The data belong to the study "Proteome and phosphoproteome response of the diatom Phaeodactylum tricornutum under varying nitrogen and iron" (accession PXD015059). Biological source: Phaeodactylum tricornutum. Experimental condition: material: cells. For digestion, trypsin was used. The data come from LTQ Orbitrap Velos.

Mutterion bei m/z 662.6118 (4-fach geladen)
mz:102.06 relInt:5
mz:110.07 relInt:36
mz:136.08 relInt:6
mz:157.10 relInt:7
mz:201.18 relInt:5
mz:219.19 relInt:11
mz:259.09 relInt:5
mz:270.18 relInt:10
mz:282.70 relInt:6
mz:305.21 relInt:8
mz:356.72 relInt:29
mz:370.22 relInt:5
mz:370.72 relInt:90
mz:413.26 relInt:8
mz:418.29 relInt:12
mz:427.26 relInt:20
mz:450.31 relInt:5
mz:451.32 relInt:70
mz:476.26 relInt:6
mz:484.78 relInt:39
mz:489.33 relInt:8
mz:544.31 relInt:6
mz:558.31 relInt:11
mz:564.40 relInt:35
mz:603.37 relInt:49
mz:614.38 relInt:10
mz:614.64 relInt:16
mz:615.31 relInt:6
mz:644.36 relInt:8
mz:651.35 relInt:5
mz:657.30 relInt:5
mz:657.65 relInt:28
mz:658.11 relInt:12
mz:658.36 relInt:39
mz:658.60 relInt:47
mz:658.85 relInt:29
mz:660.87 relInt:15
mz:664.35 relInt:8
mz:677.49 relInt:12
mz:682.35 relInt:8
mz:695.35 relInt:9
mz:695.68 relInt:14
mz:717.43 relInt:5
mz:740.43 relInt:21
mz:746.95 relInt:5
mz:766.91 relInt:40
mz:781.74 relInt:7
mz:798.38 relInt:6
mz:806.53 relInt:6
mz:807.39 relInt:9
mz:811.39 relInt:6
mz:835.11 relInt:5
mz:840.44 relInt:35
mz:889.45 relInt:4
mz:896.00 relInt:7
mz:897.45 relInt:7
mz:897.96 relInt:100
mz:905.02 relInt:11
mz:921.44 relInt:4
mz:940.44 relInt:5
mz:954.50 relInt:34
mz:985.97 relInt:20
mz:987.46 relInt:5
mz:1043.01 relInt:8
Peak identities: nothing assigned
Top hit: no peptide assigned
Observed mass: 2646.418 Da